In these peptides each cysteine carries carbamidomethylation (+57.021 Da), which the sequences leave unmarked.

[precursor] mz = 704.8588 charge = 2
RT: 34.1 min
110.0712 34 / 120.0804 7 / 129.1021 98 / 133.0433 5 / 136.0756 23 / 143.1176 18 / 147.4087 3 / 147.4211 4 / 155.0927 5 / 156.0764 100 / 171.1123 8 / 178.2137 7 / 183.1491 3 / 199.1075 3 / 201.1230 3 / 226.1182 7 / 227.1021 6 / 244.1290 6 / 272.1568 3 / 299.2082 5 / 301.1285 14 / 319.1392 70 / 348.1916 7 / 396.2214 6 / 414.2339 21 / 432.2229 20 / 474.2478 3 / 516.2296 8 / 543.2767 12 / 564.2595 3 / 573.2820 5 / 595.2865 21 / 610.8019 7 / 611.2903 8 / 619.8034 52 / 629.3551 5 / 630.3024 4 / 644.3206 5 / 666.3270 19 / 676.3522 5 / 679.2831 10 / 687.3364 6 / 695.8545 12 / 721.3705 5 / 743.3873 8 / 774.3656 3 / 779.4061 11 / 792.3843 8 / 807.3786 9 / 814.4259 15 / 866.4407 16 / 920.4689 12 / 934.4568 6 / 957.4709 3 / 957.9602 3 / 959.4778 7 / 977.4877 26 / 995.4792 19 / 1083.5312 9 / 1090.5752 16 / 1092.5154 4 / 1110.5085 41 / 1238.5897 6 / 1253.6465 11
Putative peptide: GLKDESLAYIYH
ID confidence: secure, 99%
Other possibilities: none found
PTMs: none
Share of listed intensity explained: 72%
Measured neutral mass: 1407.703 Da
Termini: one end was not made by the enzyme
Order taken from the database: none
Identified fragments:
110.0712 34 imm. H / 120.0804 7 unknown / 129.1021 98 unknown / 133.0433 5 unknown / 136.0756 23 imm. Y / 143.1176 18 a2 / 147.4087 3 unknown / 147.4211 4 unknown / 155.0927 5 unknown / 156.0764 100 y1 / 171.1123 8 b2 / 178.2137 7 unknown / 183.1491 3 unknown / 199.1075 3 unknown / 201.1230 3 internal-SL / 226.1182 7 unknown / 227.1021 6 unknown / 244.1290 6 internal-KD / 272.1568 3 internal-SLA / 299.2082 5 b3 / 301.1285 14 y2-18 / 319.1392 70 y2 / 348.1916 7 internal-LAY / 396.2214 6 b4-18 / 414.2339 21 b4 / 432.2229 20 y3 / 474.2478 3 unknown / 516.2296 8 unknown / 543.2767 12 b5 / 564.2595 3 unknown / 573.2820 5 unknown / 595.2865 21 y4 / 610.8019 7 y10-18^2 / 611.2903 8 y10-17^2 / 619.8034 52 y10^2 / 629.3551 5 unknown / 630.3024 4 b6 / 644.3206 5 unknown / 666.3270 19 y5 / 676.3522 5 y11^2 / 679.2831 10 unknown / 687.3364 6 unknown / 695.8545 12 p-18^2 / 721.3705 5 unknown / 743.3873 8 b7 / 774.3656 3 unknown / 779.4061 11 y6 / 792.3843 8 unknown / 807.3786 9 unknown / 814.4259 15 b8 / 866.4407 16 y7 / 920.4689 12 unknown / 934.4568 6 unknown / 957.4709 3 unknown / 957.9602 3 unknown / 959.4778 7 b9-18 / 977.4877 26 b9 / 995.4792 19 y8 / 1083.5312 9 unknown / 1090.5752 16 b10 / 1092.5154 4 unknown / 1110.5085 41 y9 / 1238.5897 6 y10 / 1253.6465 11 b11

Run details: Synthetic tryptic peptide pools, 1 h LC gradient, Orbitrap Fusion Lumos, DDA with HCD, ion trap CID, ETD fragmentation methods. The sample: run type: standard; material: synthetic tryptic peptide pool. For these spectra the fragmentation method was HCD. These are synthetic peptides, not a digest.